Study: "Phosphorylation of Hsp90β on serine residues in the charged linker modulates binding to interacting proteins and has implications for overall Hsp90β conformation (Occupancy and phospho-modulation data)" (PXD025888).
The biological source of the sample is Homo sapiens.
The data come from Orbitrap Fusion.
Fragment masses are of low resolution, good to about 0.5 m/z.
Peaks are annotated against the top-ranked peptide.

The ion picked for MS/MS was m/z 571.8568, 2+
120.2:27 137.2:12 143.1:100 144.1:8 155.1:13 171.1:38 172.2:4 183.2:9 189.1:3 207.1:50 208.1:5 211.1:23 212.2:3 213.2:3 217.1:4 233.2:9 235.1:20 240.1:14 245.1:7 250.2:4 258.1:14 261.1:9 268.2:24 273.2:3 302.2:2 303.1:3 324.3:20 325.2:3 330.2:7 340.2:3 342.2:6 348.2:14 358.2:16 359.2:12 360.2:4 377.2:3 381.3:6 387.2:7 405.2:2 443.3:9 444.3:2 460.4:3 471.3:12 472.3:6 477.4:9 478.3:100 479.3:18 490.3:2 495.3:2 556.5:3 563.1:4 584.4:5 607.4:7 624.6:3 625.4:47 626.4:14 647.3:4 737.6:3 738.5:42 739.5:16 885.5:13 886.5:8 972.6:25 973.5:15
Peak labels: {"imm F": 120.2, "y1-H2O": 137.2, "a2": 143.1, "y1": 155.1, "b2": 171.1, "b3-H2O": 240.1, "y2-H2O": 250.2, "b3": 258.1, "y2": 268.2, "a4": 377.2, "y3": 381.3, "b4-H2O": 387.2, "b4": 405.2, "y7 2+": 443.3, "y4-H2O": 460.4, "y4": 478.3, "y4 isotope": 479.3, "a5": 490.3, "y5-H2O": 607.4, "y5": 625.4, "y5 isotope": 626.4, "b6-H2O": 647.3, "y6": 738.5, "y6 isotope": 739.5, "y7": 885.5, "y7 isotope": 886.5, "y8": 972.6, "y8 isotope": 973.5}
Putative peptide: GLSFLFPLLK[Label:13C(6)15N(2)] - very strong
Modified residues: a heavy SILAC label on K10
Molecular formula: C52[13C]6H91N9[15N]2O12
Calculated monoisotopic mass: 1141.6991 Da
Explained intensity: 66%
Cleavages seen: 8 of 9
From protein: Eukaryotic translation initiation factor 4 gamma 2 (EIF4G2, P78344)
Position in protein: 723-732
Neutral mass: 1141.699 Da
Order not fixed by the main ion series: G1-L2